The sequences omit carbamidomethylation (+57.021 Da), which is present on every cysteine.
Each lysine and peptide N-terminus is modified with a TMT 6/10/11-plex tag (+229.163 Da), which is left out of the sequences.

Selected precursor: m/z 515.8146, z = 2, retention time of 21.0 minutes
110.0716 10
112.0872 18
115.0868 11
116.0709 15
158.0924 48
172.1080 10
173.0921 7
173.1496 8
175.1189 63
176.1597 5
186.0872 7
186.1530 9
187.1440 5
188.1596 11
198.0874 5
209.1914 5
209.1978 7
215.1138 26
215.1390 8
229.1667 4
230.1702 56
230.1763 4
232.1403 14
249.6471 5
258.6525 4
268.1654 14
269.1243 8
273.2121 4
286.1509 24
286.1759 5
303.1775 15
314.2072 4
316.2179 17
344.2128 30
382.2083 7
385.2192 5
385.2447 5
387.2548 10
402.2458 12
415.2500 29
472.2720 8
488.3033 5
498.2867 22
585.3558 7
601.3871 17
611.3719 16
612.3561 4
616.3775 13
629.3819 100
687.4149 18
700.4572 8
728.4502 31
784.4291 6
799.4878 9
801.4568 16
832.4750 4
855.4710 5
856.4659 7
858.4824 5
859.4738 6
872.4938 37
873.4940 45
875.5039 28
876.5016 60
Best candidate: NATLVAGR
Confidence in the match: 0.99
Molecular formula: C41[13C]4H80N13[15N]O13
Calculated mass: 1029.6134 Da
Mass error: +1.2 ppm
Share of listed intensity explained: 64%
Bonds covered: 6 of 7
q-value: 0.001
Protein match: ATPase family AAA domain-containing protein 3A (ATAD3A, Q9NVI7)
Species: Homo sapiens
Stretches of unproven order: T3-L4
Annotated peaks: 112.0872 = imm. R-NH3 | 158.0924 = y1-NH3 | 173.0921 = int AT | 175.1189 = y1 | 187.1440 = int TL-CO | 215.1138 = y2-NH3 | 215.1390 = int TL | 230.1702 = whole tag | 232.1403 = y2 | 268.1654 = int ATL-H2O | 286.1509 = y3-NH3 | 286.1759 = int ATL | 303.1775 = y3 | 314.2072 = int TLV | 316.2179 = a1 | 344.2128 = b1 | 385.2192 = y4-NH3 | 385.2447 = int ATLV | 387.2548 = a2 | 402.2458 = y4 | 415.2500 = b2 | 488.3033 = a3 | 498.2867 = b3-H2O | 601.3871 = a4 | 611.3719 = b4-H2O | 612.3561 = b4-NH3 | 616.3775 = y6 | 629.3819 = b4 | 687.4149 = y7 | 700.4572 = a5 | 728.4502 = b5 | 799.4878 = b6

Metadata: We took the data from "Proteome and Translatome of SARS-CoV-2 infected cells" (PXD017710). This sample is of Homo sapiens origin. Sample details: run type: fraction series; material: cells; fraction: 4. Protein cleavage by trypsin. Instrument: Q Exactive HF; fragmentation: HCD.